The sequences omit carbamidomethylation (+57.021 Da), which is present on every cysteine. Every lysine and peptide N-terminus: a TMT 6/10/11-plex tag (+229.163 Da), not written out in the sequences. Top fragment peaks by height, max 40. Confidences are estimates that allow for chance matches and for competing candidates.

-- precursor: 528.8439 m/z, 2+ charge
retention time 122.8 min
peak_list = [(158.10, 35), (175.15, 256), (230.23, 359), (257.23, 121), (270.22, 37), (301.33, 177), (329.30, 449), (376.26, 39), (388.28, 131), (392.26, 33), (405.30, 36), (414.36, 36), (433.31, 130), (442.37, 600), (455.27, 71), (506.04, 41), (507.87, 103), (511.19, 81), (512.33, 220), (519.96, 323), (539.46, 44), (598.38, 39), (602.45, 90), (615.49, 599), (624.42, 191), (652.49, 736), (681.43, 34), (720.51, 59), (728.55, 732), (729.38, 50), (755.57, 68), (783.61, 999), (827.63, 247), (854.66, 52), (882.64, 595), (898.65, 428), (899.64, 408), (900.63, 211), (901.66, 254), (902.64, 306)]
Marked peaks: {"158.10": "y1-NH3", "175.15": "y1", "257.23": "y2-NH3", "301.33": "a1", "329.30": "b1", "388.28": "y3-NH3", "405.30": "y3", "414.36": "a2", "442.37": "b2", "519.96": "p-H2O++", "539.46": "b3", "598.38": "y5-NH3", "615.49": "y5", "652.49": "b4", "728.55": "y6", "729.38": "y6 isotope", "755.57": "a5", "783.61": "b5", "854.66": "a6", "882.64": "b6"}
Candidates, best first:
  VLPIMVR | 0.99
Mods: only the fixed ones; Calculated mass: 1055.6728 Da; Error: +0.4 ppm; Cleavages seen: 6 of 6; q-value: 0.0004; Source protein: Ral GTPase-activating protein subunit alpha-1 (RALGAPA1, Q6GYQ0); Location: 1967-1973; Observed mass: 1055.673 Da; Residues the ladder does not order: none

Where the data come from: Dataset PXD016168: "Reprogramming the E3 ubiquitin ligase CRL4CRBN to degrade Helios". The biological source of the sample is Homo sapiens. Proteolysis: trypsin. The peptide ions were fragmented by CID; the mass spectrometer was Orbitrap Fusion Lumos. Fragments were measured at unit resolution, so match them within 0.5 m/z.